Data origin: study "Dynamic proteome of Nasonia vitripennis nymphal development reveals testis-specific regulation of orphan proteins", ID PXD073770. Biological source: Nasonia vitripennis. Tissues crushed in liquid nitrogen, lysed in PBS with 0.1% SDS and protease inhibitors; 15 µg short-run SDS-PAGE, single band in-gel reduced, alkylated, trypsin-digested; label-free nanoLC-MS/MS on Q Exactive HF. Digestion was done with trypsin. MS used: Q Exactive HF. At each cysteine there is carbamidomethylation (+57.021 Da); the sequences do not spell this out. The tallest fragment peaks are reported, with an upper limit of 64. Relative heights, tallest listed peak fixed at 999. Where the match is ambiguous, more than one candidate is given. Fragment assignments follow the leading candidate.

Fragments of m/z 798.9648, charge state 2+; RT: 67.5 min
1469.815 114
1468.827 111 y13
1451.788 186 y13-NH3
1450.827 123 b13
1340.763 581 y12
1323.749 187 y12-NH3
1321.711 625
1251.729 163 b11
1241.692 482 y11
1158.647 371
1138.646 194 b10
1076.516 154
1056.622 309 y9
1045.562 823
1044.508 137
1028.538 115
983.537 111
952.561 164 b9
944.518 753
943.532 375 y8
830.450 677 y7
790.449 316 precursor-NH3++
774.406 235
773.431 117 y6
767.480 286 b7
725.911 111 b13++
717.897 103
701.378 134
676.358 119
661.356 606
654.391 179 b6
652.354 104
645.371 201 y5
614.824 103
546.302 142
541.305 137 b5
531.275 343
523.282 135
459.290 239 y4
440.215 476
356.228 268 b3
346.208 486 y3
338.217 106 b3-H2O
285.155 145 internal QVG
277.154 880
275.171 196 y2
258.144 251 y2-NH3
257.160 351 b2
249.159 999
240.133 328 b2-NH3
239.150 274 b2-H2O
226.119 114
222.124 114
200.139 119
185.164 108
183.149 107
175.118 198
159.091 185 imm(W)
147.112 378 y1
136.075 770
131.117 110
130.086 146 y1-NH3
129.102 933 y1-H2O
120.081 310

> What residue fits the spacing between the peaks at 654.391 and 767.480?
Observed 113.089, residue mass 113.084, matched to leucine or isoleucine (L/I).

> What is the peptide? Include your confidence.
KQVGQLIGQWLAQK (99%)